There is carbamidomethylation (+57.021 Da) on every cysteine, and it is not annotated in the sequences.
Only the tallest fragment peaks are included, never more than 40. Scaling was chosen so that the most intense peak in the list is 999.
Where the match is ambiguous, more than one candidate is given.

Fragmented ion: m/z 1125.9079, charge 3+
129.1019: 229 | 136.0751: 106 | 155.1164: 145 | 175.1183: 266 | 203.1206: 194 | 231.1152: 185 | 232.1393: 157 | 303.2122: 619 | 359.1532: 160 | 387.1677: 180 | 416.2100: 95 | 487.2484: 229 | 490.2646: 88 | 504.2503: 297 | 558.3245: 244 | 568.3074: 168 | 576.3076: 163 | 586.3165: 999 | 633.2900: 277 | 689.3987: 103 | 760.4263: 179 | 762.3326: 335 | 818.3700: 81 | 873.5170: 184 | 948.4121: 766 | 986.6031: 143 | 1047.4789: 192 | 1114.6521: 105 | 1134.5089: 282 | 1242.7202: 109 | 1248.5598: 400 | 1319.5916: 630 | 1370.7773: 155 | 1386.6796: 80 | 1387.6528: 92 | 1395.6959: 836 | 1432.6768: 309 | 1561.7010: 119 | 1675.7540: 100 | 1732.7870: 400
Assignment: KSEAAVPPWVESHDEETIQQQILALSADKR - 90%
Modifications: none
Explained intensity: 46%
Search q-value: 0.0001
From protein: Synapse-associated protein 1 (Syap1, Q9D5V6)
Order not shown by the fragments: K1-A4, P7-I18, S26-D28
Peaks accounted for: {"b6": 586.3165, "y24(2+)": 1395.6959, "y2": 303.2122, "y1": 175.1183, "a6": 558.3245, "b5": 487.2484, "y8": 873.5170, "y7": 760.4263, "b6-H2O": 568.3074, "y5": 576.3076, "int(SEAA)": 359.1532, "y12": 1370.7773, "y9": 986.6031, "y11": 1242.7202, "y10": 1114.6521, "y6": 689.3987, "b4": 416.2100, "y24-H2O(2+)": 1386.6796}

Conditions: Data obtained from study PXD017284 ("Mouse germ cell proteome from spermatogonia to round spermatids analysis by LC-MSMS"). Sample species: Mus musculus. Experimental condition: material: male germ cells; fraction: fraction 2. Protein digestion was performed with trypsin. The spectra come from Q Exactive HF, and fragmentation was by HCD.